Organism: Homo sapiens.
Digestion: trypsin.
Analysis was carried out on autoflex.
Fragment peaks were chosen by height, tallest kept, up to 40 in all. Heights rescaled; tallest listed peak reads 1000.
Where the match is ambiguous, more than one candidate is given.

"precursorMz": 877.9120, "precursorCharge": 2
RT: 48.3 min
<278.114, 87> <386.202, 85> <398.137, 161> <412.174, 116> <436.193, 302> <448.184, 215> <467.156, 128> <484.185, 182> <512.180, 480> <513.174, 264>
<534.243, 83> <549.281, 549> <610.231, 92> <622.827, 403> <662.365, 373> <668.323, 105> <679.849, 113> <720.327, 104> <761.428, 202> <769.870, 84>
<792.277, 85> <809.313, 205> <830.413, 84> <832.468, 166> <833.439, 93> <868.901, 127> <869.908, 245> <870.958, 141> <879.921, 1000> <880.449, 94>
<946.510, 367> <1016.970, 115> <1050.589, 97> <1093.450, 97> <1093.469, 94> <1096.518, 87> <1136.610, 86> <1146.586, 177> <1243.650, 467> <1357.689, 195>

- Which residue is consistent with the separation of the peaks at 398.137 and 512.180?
  That is a gap of 114.043, so it matches asparagine (N) (residue mass 114.043).

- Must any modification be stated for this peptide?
  Yes. The peptide carries the following: oxidation on M1 and carbamidomethylation on C13.

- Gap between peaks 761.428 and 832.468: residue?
  Gap 71.040: alanine (A), residue mass 71.037.

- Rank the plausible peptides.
  1. M[+15.9949]SYNPAENAVLLC[+57.0215]TR | 99%

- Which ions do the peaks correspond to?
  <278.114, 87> [YN internal] <386.202, 85> [n/a] <398.137, 161> [b3] <412.174, 116> [n/a] <436.193, 302> [y3] <448.184, 215> [b4-CH4SO] <467.156, 128> [n/a] <484.185, 182> [a4] <512.180, 480> [b4] <513.174, 264> [n/a]
<534.243, 83> [n/a] <549.281, 549> [y4] <610.231, 92> [n/a] <622.827, 403> [n/a] <662.365, 373> [y5] <668.323, 105> [n/a] <679.849, 113> [n/a] <720.327, 104> [n/a] <761.428, 202> [y6] <769.870, 84> [n/a]
<792.277, 85> [b7-NH3] <809.313, 205> [b7] <830.413, 84> [n/a] <832.468, 166> [y7] <833.439, 93> [n/a] <868.901, 127> [precursor-H2O++] <869.908, 245> [n/a] <870.958, 141> [n/a] <879.921, 1000> [n/a] <880.449, 94> [n/a]
<946.510, 367> [y8] <1016.970, 115> [n/a] <1050.589, 97> [n/a] <1093.450, 97> [n/a] <1093.469, 94> [b10] <1096.518, 87> [n/a] <1136.610, 86> [n/a] <1146.586, 177> [y10] <1243.650, 467> [y11] <1357.689, 195> [y12]

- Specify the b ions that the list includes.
  b3, b4, b7 and b10.

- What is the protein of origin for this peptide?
  Coatomer subunit alpha (COPA, P53621), residues 368 to 382.

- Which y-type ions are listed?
  y3, y4, y5, y6, y7, y8, y10, y11 and y12.

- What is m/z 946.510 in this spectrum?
  m/z: 946.510 | Ion: y8 | Description: the last 8 residues (NAVLLCTR), charge 1+